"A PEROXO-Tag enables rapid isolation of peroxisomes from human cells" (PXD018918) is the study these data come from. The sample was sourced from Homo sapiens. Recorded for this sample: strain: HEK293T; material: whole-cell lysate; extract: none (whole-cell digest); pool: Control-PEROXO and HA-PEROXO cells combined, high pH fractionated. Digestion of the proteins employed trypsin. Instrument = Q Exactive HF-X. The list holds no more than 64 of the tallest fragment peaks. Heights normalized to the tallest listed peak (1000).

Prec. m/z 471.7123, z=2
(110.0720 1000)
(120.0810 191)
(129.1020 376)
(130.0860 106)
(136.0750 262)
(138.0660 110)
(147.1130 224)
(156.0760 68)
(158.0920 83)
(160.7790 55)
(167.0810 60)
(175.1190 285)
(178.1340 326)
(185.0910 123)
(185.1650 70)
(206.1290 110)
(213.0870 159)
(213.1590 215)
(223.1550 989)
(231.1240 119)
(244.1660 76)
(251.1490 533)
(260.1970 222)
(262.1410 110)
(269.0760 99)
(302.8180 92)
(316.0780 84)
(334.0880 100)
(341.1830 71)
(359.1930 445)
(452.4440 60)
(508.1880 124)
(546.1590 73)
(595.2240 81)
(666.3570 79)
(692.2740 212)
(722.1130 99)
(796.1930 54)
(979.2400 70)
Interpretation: HLPSC[Methylthio]PDK 99%
Theoretical neutral mass: 941.4099 Da; Precursor mass error: +0.1 ppm; Explained intensity: 63%; Backbone bonds with an ion: 6 of 7; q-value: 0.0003; Protein match: Long-chain fatty acid transport protein 4 (SLC27A4, Q6P1M0); Protein positions: 228-235; Stretches of unproven order: H1-L2
Fragment annotation: 147.1130 [y1], 262.1410 [y2], 359.1930 [y3], 508.1880 [y4], 595.2240 [y5], 692.2740 [y6], 251.1490 [b2], 129.1020 [y1-H2O], 130.0860 [y1-NH3], 341.1830 [y3-H2O], 223.1550 [a2], 167.0810 [internal-PS-H2O], 185.0910 [internal-PS], 213.0870 [internal-PD], 316.0780 [internal-PSC[Methylthio]-H2O], 334.0880 [internal-PSC[Methylthio]], 110.0720 [imm. H]